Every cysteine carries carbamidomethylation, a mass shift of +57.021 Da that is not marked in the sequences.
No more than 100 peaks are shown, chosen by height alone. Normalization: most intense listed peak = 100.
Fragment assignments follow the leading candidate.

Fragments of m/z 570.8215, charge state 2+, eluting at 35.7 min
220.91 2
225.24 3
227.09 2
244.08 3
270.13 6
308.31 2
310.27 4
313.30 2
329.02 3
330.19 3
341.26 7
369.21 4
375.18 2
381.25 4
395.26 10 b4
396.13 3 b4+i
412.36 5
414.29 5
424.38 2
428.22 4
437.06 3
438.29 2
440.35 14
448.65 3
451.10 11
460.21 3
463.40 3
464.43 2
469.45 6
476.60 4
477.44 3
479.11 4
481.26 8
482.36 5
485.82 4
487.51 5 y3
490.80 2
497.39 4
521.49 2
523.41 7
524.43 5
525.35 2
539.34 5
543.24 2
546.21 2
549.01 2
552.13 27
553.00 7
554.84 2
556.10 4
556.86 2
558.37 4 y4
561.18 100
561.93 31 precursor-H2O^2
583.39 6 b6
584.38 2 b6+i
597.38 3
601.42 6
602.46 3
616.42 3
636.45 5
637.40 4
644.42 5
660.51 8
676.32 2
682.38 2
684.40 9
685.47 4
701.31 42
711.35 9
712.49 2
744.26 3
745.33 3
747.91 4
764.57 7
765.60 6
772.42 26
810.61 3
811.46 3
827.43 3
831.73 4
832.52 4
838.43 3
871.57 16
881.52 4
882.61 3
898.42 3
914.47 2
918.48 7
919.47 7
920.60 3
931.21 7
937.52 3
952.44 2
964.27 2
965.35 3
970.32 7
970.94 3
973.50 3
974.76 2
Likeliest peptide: LGSHSTARRR (strong)
Modified residues: none
Monoisotopic mass: 1139.6272 Da
Error: +1.1 ppm
Share of listed intensity explained: 10%
Backbone bonds with an ion: 3 of 9
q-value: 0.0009
Source protein: Splicing factor, arginine/serine-rich 19 (Scaf1, Q5U4C3)

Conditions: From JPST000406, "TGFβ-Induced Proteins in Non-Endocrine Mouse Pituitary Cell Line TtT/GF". The sample derives from Mus musculus. The sample: strain: TtT/GF; material: cultured cells; silac mix: vehicle (light) and TGFβ (heavy); fraction: fraction 10. Digestion protease: trypsin. The instrument used was LTQ Orbitrap. Fragments were measured at unit resolution, so match them within 0.5 m/z.